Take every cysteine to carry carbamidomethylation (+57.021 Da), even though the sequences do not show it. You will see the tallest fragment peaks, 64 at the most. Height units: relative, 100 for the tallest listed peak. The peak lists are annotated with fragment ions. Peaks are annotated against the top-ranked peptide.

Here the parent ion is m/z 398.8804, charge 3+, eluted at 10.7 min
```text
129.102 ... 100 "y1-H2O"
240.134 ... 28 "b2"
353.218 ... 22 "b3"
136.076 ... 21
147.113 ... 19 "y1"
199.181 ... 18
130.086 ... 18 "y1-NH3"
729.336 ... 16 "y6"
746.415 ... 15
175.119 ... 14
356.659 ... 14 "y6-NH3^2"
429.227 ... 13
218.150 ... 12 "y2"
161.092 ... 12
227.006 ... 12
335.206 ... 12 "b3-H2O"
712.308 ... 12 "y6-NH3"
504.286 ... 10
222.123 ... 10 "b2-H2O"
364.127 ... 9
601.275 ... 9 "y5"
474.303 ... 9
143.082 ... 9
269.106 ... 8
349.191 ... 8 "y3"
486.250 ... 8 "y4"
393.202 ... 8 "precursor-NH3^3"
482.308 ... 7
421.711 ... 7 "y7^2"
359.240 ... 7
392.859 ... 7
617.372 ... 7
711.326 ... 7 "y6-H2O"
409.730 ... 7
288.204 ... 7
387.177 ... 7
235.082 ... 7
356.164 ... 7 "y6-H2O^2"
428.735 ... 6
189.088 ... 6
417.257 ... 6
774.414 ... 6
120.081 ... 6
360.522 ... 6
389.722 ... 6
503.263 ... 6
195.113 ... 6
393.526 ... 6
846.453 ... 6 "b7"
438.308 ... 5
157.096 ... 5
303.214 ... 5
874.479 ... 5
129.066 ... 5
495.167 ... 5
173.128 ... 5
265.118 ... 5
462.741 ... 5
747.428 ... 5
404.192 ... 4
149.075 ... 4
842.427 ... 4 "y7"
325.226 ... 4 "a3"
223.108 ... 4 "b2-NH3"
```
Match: (pyro)-EKLIQDHMAK (0.75)

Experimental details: Taxon: Homo sapiens. Enzyme: trypsin. How were the spectra acquired? On Orbitrap Exploris 480, using HCD.